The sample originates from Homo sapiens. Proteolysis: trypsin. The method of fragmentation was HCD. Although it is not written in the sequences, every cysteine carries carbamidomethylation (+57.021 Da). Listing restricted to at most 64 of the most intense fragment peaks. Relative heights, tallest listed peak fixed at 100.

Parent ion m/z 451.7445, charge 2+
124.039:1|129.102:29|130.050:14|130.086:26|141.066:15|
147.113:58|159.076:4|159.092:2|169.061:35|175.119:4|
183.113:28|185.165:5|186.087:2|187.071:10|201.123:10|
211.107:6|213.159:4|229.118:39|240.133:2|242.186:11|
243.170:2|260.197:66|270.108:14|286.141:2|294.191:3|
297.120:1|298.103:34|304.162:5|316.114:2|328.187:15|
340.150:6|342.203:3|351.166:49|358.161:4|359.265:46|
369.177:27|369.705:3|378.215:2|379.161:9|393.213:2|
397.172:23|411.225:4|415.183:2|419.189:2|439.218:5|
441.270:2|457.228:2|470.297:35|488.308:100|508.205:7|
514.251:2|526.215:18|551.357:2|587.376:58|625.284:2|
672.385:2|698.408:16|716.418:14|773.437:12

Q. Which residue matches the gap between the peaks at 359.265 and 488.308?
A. It works out to 129.043, which fits glutamate (E) (residue mass 129.043).

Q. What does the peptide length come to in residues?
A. The peptide is 8 residues long.

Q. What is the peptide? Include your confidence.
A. EGQ[Deamidated]VEVLK
Estimated confidence: very high, 99%

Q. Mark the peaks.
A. {"147.113": "y1", "260.197": "y2", "359.265": "y3", "488.308": "y4", "587.376": "y5", "294.191": "y5^2", "716.418": "y6", "773.437": "y7", "187.071": "b2", "316.114": "b3", "415.183": "b4", "129.102": "y1-H2O", "130.086": "y1-NH3", "242.186": "y2-H2O", "243.170": "y2-NH3", "470.297": "y4-H2O", "698.408": "y6-H2O", "378.215": "y7-H2O^2", "169.061": "b2-H2O", "298.103": "b3-H2O", "397.172": "b4-H2O", "526.215": "b5-H2O", "625.284": "b6-H2O", "159.076": "a2", "185.165": "VL-CO internal", "201.123": "Q[Deamidated]V-CO internal", "213.159": "VL internal", "229.118": "Q[Deamidated]V internal", "286.141": "GQ[Deamidated]V internal", "328.187": "VEV internal", "340.150": "Q[Deamidated]VE-H2O internal", "342.203": "EVL internal", "358.161": "Q[Deamidated]VE internal", "441.270": "VEVL internal", "457.228": "Q[Deamidated]VEV internal"}

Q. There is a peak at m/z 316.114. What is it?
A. m/z 316.114 represents b3, namely the first 3 residues (EGQ), charge 1+.

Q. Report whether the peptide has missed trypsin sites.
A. None present.

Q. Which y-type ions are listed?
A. y1, y2, y3, y4, y5, y6 and y7.